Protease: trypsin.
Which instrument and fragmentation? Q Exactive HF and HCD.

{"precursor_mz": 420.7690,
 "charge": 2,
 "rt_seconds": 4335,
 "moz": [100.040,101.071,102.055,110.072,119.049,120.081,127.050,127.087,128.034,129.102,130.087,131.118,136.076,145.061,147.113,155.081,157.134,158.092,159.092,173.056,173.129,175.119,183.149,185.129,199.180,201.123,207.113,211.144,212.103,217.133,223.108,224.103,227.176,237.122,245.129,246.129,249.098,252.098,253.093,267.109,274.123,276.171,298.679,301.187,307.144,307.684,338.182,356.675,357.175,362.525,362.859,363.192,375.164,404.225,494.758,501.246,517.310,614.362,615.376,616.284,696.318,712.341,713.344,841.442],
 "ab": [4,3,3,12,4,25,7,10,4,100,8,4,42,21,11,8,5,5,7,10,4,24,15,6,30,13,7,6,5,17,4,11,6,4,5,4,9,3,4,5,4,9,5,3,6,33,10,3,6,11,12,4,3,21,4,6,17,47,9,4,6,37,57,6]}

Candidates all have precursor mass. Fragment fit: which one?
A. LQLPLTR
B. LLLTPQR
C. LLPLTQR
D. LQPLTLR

Candidate C, LLPLTQR. Count of matched b and y ions: 2 for A, 4 for B, 6 for C and 1 for D.

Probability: 0.90
Ions assigned: immonium Q at 101.07 | y1-17 at 158.09 | y1 at 175.12 | a2 at 199.18 | b2 at 227.18 | y5-18^2+ at 298.68 | y5^2+ at 307.68 | y3 at 404.23 | y4 at 517.31 | y5 at 614.36